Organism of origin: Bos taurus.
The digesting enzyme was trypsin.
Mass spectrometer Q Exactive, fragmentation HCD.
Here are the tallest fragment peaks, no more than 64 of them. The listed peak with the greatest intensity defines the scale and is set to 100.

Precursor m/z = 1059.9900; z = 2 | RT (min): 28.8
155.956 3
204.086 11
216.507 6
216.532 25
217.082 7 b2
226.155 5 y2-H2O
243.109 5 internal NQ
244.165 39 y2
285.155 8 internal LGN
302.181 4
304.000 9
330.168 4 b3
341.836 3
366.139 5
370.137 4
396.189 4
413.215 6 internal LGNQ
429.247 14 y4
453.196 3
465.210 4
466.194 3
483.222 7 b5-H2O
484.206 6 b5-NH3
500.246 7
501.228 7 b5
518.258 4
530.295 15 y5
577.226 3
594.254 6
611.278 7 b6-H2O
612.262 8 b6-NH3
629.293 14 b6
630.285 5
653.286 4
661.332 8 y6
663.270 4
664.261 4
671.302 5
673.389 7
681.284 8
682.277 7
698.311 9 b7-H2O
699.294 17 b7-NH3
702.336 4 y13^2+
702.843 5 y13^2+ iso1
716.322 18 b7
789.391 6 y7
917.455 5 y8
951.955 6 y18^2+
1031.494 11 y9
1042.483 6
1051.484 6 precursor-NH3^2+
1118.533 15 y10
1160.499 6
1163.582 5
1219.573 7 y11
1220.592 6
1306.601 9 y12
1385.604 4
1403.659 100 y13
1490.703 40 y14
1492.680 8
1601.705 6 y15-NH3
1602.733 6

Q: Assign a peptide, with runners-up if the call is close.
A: SELGNQSPSTSNQQMTGQPK (99%)

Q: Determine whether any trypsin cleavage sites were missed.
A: No site was missed.